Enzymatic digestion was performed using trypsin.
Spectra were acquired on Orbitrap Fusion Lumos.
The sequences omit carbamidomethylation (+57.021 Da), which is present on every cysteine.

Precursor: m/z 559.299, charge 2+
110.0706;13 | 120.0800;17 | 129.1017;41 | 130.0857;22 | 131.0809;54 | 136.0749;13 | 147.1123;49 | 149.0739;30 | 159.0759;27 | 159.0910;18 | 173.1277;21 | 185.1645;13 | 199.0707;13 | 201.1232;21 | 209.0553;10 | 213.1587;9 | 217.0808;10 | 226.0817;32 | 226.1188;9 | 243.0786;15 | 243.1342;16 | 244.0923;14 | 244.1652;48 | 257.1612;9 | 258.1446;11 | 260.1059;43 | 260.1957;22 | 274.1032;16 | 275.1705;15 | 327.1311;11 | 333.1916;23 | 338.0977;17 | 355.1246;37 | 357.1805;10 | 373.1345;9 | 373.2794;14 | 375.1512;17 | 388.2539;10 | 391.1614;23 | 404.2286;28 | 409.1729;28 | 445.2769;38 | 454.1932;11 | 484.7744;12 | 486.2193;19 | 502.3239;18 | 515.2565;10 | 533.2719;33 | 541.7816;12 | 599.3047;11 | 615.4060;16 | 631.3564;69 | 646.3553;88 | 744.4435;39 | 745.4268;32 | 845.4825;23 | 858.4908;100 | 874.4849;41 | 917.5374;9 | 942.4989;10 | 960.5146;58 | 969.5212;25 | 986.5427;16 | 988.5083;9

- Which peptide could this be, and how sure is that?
  MQNEIEILK
Probability: 0.99

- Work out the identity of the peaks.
  858.4908 -> y7; 147.1123 -> y1; 260.1059 -> b2; 129.1017 -> y1-H2O; 744.4435 -> y6; 969.5212 -> y8-NH3; 260.1957 -> y2; 130.0857 -> y1-NH3; 486.2193 -> int. NEIE; 502.3239 -> y4; 615.4060 -> y5; 986.5427 -> y8; 243.0786 -> b2-NH3; 373.2794 -> y3; 484.7744 -> y8-H2O(2+)
Probably mixed in: SADTLWGIQK [z=2] - 159.0759 -> b2; 274.1032 -> b3; 275.1705 -> y2; 375.1512 -> b4; 388.2539 -> y3; 445.2769 -> y4; 631.3564 -> y5; 845.4825 -> y7; 960.5146 -> y8